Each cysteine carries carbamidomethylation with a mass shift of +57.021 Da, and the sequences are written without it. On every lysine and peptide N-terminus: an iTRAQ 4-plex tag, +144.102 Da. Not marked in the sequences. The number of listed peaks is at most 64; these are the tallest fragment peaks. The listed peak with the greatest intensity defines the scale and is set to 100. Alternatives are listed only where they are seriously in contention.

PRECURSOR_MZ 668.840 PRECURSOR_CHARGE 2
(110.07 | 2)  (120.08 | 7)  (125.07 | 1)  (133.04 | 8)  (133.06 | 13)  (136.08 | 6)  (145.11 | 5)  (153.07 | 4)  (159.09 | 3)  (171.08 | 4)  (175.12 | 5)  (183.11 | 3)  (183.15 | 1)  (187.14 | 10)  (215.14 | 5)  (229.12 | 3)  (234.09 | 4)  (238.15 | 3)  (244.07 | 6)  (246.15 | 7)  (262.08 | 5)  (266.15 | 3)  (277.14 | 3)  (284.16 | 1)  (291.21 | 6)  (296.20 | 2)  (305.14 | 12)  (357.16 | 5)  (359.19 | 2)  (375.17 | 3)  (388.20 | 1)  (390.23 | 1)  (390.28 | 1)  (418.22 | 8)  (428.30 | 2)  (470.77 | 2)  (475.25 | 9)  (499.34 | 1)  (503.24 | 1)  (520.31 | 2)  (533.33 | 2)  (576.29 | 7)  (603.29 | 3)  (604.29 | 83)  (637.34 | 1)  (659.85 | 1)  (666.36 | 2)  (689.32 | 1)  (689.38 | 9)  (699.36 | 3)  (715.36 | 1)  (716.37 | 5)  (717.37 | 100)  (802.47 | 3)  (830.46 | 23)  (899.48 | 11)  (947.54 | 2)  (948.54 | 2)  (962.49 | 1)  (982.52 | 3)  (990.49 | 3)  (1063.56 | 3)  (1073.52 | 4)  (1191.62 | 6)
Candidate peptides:
  CLGELICTLN (confidence 99%)
Modified residues: only the fixed ones
Matched intensity: 77%
Cleavages seen: 9 of 9
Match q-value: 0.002
Source protein: Triosephosphate isomerase (Tpi1, P17751)
Peptide ends: one end was not made by the enzyme
Order not shown by the fragments: none
Peak identities:
y1: 133.06
y2: 246.15
b1: 305.14
b2: 418.22
b3: 475.25
b4: 604.29
b5: 717.37
b6: 830.46
b7: 990.49
y2-NH3: 229.12
y5-NH3: 603.29
b5-H2O: 699.36
b8-H2O: 1073.52
a1: 277.14
a2: 390.23
a4: 576.29
a5: 689.38
a6: 802.47
a7: 962.49
int TL-CO: 187.14
int TL: 215.14
int CT-CO: 234.09
int CT-H2O: 244.07
int CT: 262.08
int ICT-H2O: 357.16
int ICT: 375.17
imm C(cam): 133.04
intact tag: 145.11

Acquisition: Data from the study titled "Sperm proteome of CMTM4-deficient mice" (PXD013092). The sample comes from Mus musculus. Proteins were proteolysed with trypsin. The instrument used was Q Exactive.